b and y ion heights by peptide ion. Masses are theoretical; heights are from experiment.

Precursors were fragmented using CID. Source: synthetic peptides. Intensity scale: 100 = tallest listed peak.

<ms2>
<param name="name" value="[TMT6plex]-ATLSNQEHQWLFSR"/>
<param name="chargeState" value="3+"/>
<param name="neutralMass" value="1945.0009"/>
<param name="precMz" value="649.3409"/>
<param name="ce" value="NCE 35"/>
<mzs>262.151 301.207 402.255 409.219 418.724 487.254 515.339 522.303 551.775 555.791 602.371 615.804 619.820 672.826 708.383 712.860 716.414 769.402 772.884 823.408 836.441 842.936 844.473 886.452 973.515 1102.543 1110.574</mzs>
<intensities>9.0 6.0 11.0 37.0 2.0 59.0 25.0 38.0 3.0 61.0 25.0 4.0 72.0 3.0 95.0 42.0 27.0 28.0 3.0 8.0 74.0 19.0 25.0 9.0 100.0 10.0 6.0</intensities>
<ion>"y2" "b1" "b2" "y3" "y6++" "y7++" "b3" "y4" "y8++" "b8++" "b4" "y9++" "b9++" "y10++" "y5" "b10++" "b5" "b11++" "y12++" "y13++" "y6" "b12++" "b6" "b13++" "b7" "y8" "b8"</ion>
</ms2>

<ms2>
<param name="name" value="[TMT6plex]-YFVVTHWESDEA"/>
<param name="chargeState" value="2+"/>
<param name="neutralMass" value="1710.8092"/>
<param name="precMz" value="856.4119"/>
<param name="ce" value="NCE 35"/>
<mzs>393.234 421.157 488.776 540.302 550.199 581.816 639.370 646.337 660.299 689.853 736.278 738.439 747.367 811.888 839.486 873.337 974.385 976.545 1073.453 1162.625 1172.522 1291.667 1319.590</mzs>
<intensities>4.3 1.1 18.1 6.4 2.1 24.5 14.9 37.2 1.1 11.7 12.8 39.4 78.7 100.0 39.4 7.4 10.6 21.3 4.3 8.5 1.1 2.1 2.1</intensities>
<ion>"b1" "y4" "b6++" "b2" "y5" "b7++" "b3" "b8++" "y11++" "b9++" "y6" "b4" "b10++" "b11++" "b5" "y7" "y8" "b6" "y9" "b7" "y10" "b8" "y11"</ion>
</ms2>

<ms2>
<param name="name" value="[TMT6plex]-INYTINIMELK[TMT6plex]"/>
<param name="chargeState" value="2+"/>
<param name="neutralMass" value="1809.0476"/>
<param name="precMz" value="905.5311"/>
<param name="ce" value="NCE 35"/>
<mzs>343.254 376.276 457.297 488.789 489.360 618.402 620.361 677.386 721.408 749.443 834.492 862.527 948.535 976.570 1061.619 1089.654 1190.702 1192.660 1321.702 1353.765 1434.786 1467.808</mzs>
<intensities>35.0 58.0 43.0 5.0 78.0 39.0 46.0 18.0 70.0 97.0 55.0 40.0 82.0 100.0 73.0 55.0 66.0 35.0 62.0 30.0 33.0 72.0</intensities>
<ion>"b1" "y1" "b2" "y6++" "y2" "y3" "b3" "y9++" "b4" "y4" "b5" "y5" "b6" "y6" "b7" "y7" "y8" "b8" "b9" "y9" "b10" "y10"</ion>
</ms2>

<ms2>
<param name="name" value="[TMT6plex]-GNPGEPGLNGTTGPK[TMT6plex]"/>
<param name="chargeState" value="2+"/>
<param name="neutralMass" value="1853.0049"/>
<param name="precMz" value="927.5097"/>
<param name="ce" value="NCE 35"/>
<mzs>287.192 376.276 401.235 473.328 498.287 530.350 555.309 585.838 631.398 684.351 727.396 732.445 781.404 784.418 789.467 838.426 903.510 951.510 1016.594 1065.553 1073.615 1122.574 1170.668 1223.622 1299.711 1324.669 1356.732 1381.691 1453.785 1478.744 1567.828</mzs>
<intensities>4.0 6.0 27.0 13.0 3.0 16.0 9.0 6.0 15.0 100.0 10.0 5.0 2.0 1.0 14.0 6.0 15.0 6.0 5.0 10.0 5.0 3.0 100.0 4.0 4.0 7.0 3.0 7.0 22.0 1.0 1.0</intensities>
<ion>"b1" "y1" "b2" "y2" "b3" "y3" "b4" "y10++" "y4" "b5" "y13++" "y5" "b6" "y14++" "y6" "b7" "y7" "b8" "y8" "b9" "y9" "b10" "y10" "b11" "y11" "b12" "y12" "b13" "y13" "b14" "y14"</ion>
</ms2>

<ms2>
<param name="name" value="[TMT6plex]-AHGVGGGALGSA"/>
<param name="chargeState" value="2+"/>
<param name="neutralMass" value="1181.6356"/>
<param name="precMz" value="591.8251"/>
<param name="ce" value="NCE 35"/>
<mzs>301.207 347.193 354.703 383.214 418.230 418.732 438.266 475.251 495.288 503.785 532.273 547.301 651.378 708.399 745.384 765.421 836.458 949.542 1006.563</mzs>
<intensities>5.0 4.0 2.0 22.0 5.0 100.0 7.0 71.0 10.0 71.0 4.0 81.0 4.0 4.0 6.0 4.0 18.0 5.0 3.0</intensities>
<ion>"b1" "y4" "b6++" "b7++" "y5" "b8++" "b2" "y6" "b3" "b10++" "y7" "b11++" "b5" "b6" "y10" "b7" "b8" "b9" "b10"</ion>
</ms2>

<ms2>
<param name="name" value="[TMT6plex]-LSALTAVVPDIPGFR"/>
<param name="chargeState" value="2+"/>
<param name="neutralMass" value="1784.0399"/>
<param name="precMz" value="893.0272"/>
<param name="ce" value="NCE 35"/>
<mzs>343.254 430.286 476.262 501.323 586.327 589.346 614.407 704.373 715.455 786.492 801.425 885.561 900.494 984.629 999.562 1070.599 1171.647 1196.709 1284.731 1309.793 1355.768 1442.800 1610.936</mzs>
<intensities>4.0 6.0 10.0 11.0 2.0 100.0 15.0 1.0 13.0 31.0 24.0 9.0 8.0 43.0 11.0 10.0 15.0 46.0 6.0 5.0 3.0 10.0 1.0</intensities>
<ion>"b1" "b2" "y4" "b3" "y11++" "y5" "b4" "y6" "b5" "b6" "y7" "b7" "y8" "b8" "y9" "y10" "y11" "b10" "y12" "b11" "y13" "y14" "b14"</ion>
</ms2>

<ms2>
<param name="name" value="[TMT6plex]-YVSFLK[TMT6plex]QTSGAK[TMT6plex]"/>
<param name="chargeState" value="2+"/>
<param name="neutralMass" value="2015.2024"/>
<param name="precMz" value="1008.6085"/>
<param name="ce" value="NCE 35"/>
<mzs>376.276 393.234 447.313 492.302 504.334 579.334 589.369 591.366 598.876 645.911 662.905 692.414 713.429 719.445 726.402 756.945 762.961 785.456 812.495 820.473 839.486 1177.730 1196.744 1290.815 1324.803 1425.851 1437.883 1512.883 1524.915 1569.904 1623.983 1640.941</mzs>
<intensities>51.0 58.0 16.0 54.0 39.0 48.0 19.0 55.0 5.0 14.0 4.0 86.0 5.0 26.0 49.0 3.0 70.0 23.0 83.0 91.0 54.0 100.0 78.0 45.0 52.0 23.0 30.0 17.0 67.0 9.0 32.0 34.0</intensities>
<ion>"y1" "b1" "y2" "b2" "y3" "b3" "y7++" "y4" "b6++" "y8++" "b7++" "y5" "b8++" "y9++" "b4" "b9++" "y10++" "b10++" "y11++" "y6" "b5" "y7" "b6" "y8" "b7" "b8" "y9" "b9" "y10" "b10" "y11" "b11"</ion>
</ms2>

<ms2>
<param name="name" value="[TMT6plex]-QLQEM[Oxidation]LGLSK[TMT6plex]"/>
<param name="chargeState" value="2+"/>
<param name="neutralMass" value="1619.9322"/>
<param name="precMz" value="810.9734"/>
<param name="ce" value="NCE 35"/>
<mzs>358.229 373.752 376.276 447.270 463.308 471.313 575.821 576.392 599.371 632.363 633.413 728.414 746.497 875.449 893.533 988.534 1022.575 1045.555 1150.634 1158.639 1245.671 1263.718</mzs>
<intensities>58.4 4.6 84.6 7.7 84.6 40.0 1.5 33.8 53.9 7.7 100.0 92.3 83.1 40.0 60.0 41.5 20.0 16.9 36.9 46.1 44.6 60.0</intensities>
<ion>"b1" "y5++" "y1" "y6++" "y2" "b2" "y8++" "y3" "b3" "y9++" "y4" "b4" "y5" "b5" "y6" "b6" "y7" "b7" "y8" "b8" "b9" "y9"</ion>
</ms2>